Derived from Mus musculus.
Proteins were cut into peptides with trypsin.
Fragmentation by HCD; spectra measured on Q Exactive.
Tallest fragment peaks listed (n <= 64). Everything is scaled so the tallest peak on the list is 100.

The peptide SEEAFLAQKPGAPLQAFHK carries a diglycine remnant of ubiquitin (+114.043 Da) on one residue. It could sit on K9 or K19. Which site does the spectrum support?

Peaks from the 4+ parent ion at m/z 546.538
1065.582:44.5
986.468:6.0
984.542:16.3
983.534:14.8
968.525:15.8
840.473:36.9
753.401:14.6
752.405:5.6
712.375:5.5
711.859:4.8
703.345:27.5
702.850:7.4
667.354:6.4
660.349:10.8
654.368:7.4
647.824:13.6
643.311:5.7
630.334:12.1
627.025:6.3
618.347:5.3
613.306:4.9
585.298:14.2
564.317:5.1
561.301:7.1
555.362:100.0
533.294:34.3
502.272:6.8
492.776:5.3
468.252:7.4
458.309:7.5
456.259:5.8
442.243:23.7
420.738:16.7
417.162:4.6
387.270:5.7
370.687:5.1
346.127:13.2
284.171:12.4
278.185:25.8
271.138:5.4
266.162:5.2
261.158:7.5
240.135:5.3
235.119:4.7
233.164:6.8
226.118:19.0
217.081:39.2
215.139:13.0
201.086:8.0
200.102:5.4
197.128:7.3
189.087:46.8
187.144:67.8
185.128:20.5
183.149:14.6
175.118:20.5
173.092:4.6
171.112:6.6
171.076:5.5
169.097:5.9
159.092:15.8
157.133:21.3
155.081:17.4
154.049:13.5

Agreement with y10++ at 533.294, y7 at 840.473 and y10 at 1065.582 is found for K9 but not for K19. The modification is on K9: SEEAFLAQK[+114.0429]PGAPLQAFHK.

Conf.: almost certain
Fragment matches:
a2: 189.087
b2: 217.081
PGA internal: 226.118
y2-H2O: 266.162
y2: 284.171
b3: 346.127
b4: 417.162
y7++: 420.738
AQK[+114.0429] internal: 442.243
y8++: 456.259
QK[+114.0429]P internal: 468.252
y4: 502.272
y10++: 533.294
y5-NH3: 613.306
y5: 630.334
y11++: 654.368
b13-H2O++: 711.859
y7: 840.473
y9: 968.525
y10: 1065.582